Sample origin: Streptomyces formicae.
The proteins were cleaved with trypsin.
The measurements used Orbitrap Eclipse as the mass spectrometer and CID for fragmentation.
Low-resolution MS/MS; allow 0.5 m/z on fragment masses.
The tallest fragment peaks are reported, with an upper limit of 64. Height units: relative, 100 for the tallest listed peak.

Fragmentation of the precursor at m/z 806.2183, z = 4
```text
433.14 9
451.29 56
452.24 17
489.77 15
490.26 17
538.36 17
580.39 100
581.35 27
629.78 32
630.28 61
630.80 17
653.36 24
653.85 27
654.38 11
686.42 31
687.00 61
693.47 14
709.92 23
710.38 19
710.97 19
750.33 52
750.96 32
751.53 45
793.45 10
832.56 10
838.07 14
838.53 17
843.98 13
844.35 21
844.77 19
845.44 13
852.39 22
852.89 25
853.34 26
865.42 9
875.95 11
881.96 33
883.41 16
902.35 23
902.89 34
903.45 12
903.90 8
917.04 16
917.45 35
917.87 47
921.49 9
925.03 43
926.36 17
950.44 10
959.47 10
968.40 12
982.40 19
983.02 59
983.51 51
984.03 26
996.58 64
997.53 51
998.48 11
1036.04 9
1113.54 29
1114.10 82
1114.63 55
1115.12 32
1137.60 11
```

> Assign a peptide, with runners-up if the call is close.
  (+304.21)-FATASTLPIVLDSTELPVLQAGLEK(+304.21) - 0.99

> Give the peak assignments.
451.29 y1 | 580.39 y2 | 693.47 y3 | 686.42 y10^2 | 750.96 y11^2 | 902.89 y14^2 | 1114.10 y18^2 | 883.41 b6 | 996.58 b7 | 983.02 b16^2 | 917.04 b15-H2O^2 | 581.35 y2 isotope | 997.53 b7 isotope

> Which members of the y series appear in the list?
y1, y2, y3, y10, y11, y14 and y18.